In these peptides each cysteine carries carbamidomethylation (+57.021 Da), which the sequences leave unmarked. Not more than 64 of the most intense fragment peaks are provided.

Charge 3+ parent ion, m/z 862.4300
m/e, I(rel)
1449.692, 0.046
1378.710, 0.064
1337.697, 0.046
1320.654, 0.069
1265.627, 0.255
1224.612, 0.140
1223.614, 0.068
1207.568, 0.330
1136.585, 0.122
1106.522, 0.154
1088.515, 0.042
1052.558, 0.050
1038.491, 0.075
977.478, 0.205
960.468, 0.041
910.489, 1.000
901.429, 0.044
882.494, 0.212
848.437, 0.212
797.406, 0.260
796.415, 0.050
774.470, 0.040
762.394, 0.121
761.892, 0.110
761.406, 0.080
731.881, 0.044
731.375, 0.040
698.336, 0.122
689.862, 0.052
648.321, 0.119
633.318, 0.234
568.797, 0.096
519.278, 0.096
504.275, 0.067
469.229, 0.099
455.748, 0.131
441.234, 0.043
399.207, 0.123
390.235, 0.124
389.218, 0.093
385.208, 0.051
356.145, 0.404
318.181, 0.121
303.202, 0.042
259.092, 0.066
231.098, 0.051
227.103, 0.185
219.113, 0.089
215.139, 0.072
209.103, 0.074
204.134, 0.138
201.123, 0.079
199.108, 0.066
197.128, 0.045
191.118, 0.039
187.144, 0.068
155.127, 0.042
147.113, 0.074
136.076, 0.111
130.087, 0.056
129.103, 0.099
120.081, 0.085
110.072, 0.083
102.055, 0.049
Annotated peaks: 147.113 (y1 +K) | 204.134 (y2 +G) | 303.202 (y3 +V) | 390.235 (y4 +S) | 519.278 (y5 +E) | 648.321 (y6 +E) | 761.406 (y7 +L) | 848.437 (y8 +S) | 977.478 (y9 +E) | 1106.522 (y10 +E) | 1207.568 (y11 +T) | 1320.654 (y12 +I) | 1449.692 (y13 +E) | 209.103 (b2 +AH) | 698.336 (b6) | 797.406 (b7 +V) | 399.207 (b7++) | 910.489 (b8 +L) | 455.748 (b8++) | 504.275 (b9++ +P) | 1136.585 (b10 +E) | 568.797 (b10++) | 1265.627 (b11 +E) | 633.318 (b11++) | 1378.710 (b12 +I) | 689.862 (b12++) | 129.103 (y1-H2O) | 130.087 (y1-NH3) | 1088.515 (y10-H2O) | 731.375 (b13-H2O++) | 882.494 (a8) | 187.144 (int(IT-CO)) | 197.128 (int(IT-H2O)) | 199.108 (int(PE-CO)) | 201.123 (int(SL)) | 215.139 (int(IT)) | 227.103 (int(PE)) | 231.098 (int(TE)) | 259.092 (int(EE)) | 356.145 (int(PEE)) | 441.234 (int(HFR)) | 469.229 (int(LPEE)) | 102.055 (imm(E)) | 110.072 (imm(H)) | 120.081 (imm(F)) | 731.881 (b13-H2O++ 13C)
ID: AHFRGEVLPEEITEESLEESVGK, probability 0.99
Modifications: none
Formula: C112H177N29O41
Monoisotopic mass: 2584.2657 Da
Precursor error: +1.0 ppm
Intensity explained: 82%
Cleavages seen: 18 of 22
Protein: Integrator complex subunit 3 (INTS3, Q68E01)
Location: 629-651
Taxon: Homo sapiens

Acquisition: Species of origin: Homo sapiens. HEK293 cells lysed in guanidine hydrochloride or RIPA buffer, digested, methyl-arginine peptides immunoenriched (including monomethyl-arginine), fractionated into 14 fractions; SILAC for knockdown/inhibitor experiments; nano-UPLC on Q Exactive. Conditions of this sample: strain: HEK293; material: cells; extract: total proteome; method: SILAC labelling; fraction: 10. Protease for the digest: trypsin. MS2 fragmentation method: HCD.